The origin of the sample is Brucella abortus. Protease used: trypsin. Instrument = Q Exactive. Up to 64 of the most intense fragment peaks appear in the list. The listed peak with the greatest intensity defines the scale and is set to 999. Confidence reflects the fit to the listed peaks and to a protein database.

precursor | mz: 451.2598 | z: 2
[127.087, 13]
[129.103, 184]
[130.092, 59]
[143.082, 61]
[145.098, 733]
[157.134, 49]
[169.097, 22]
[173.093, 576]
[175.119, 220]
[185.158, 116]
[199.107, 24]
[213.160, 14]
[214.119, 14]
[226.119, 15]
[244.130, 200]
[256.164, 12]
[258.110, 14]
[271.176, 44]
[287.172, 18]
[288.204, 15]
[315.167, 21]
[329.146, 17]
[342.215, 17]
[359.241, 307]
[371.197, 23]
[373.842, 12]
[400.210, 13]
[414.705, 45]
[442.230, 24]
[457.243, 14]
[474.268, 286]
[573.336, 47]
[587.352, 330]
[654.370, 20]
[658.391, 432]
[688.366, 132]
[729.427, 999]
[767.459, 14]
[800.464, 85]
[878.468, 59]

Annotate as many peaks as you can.
175.119 is y1, 288.204 is y2, 359.241 is y3, 474.268 is y4, 587.352 is y5, 658.391 is y6, 729.427 is y7, 800.464 is y8, 173.093 is b2, 244.130 is b3, 315.167 is b4, 271.176 is y2-NH3, 342.215 is y3-NH3, 457.243 is y4-NH3, 226.119 is b3-H2O, 145.098 is a2, 287.172 is a4, 143.082 is int AA, 214.119 is int AAA, 256.164 is int AAL

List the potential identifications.
TAAALDAIR, very strong

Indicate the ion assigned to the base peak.
The peak at m/z 729.427 belongs to y7, i.e. the last 7 residues (AALDAIR), charge 1+.